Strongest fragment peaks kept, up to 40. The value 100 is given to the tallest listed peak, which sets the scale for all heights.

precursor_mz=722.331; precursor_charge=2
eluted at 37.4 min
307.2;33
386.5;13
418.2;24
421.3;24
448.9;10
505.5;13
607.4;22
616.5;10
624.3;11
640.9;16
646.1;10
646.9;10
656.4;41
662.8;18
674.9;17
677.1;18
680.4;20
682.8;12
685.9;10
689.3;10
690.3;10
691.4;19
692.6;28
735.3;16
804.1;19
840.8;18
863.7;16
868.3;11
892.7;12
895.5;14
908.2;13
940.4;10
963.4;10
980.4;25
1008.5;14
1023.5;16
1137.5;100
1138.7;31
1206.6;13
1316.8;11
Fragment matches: 1137.5 is b8, 307.2 is y2, 1138.7 is b8 isotope, 418.2 is y3-H2O, 421.3 is b3, 607.4 is b4, 1023.5 is y7, 735.3 is b5, 895.5 is b6, 1008.5 is b7
Sequences that fit: {"TYRWQC[+57.0215]IEC[+57.0215]K": "confident"}
Calculated monoisotopic mass: 1442.6435 Da
Explained intensity: 39%
Neutral mass: 1442.647 Da
Order not fixed by the main ion series: T1-R3, C9-K10

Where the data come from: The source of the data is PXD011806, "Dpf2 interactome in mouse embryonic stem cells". Taxon: Mus musculus. Experimental condition: strain: E14; material: embryonic stem cells; extract: formaldehyde cross-linked FLAG affinity purification eluate, all gel bands. The enzyme used for digestion was trypsin. The mass spectrometer used was LTQ Orbitrap Velos, with CID as the fragmentation method. Fragment m/z values are accurate only to about 0.5.